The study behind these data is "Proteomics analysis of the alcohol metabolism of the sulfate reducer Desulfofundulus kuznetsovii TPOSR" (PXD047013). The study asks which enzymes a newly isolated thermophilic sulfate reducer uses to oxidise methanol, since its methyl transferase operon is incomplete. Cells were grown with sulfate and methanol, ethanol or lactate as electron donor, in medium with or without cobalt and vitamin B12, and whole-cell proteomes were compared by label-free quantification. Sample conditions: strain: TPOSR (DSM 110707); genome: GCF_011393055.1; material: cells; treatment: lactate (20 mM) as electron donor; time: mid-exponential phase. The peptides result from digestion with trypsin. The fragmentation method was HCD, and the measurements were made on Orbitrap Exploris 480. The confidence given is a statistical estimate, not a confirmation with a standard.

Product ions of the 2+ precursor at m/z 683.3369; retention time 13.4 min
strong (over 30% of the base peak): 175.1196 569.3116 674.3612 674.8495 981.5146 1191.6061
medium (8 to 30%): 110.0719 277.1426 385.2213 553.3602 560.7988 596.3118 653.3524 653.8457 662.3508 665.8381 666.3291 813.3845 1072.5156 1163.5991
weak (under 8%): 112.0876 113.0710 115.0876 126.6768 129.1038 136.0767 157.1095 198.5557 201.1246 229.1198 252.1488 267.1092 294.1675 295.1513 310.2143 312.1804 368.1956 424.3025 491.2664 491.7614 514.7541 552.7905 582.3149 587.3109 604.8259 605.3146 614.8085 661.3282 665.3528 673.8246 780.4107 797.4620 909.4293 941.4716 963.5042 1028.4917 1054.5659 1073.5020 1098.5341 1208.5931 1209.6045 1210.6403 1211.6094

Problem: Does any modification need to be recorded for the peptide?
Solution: No, none to report.

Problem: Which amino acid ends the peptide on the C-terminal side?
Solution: R, that is, arginine.

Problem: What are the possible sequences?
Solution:
1. HRYELNNTYR: 0.99

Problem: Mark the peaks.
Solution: 175.1196 y1; 1072.5156 y8; 110.0719 imm H; 813.3845 b6; 277.1426 b2-NH3; 614.8085 y9++; 780.4107 y6; 294.1675 b2; 112.0876 imm R-NH3; 1028.4917 b8; 514.7541 b8++; 157.1095 y1-H2O; 136.0767 imm Y; 909.4293 y7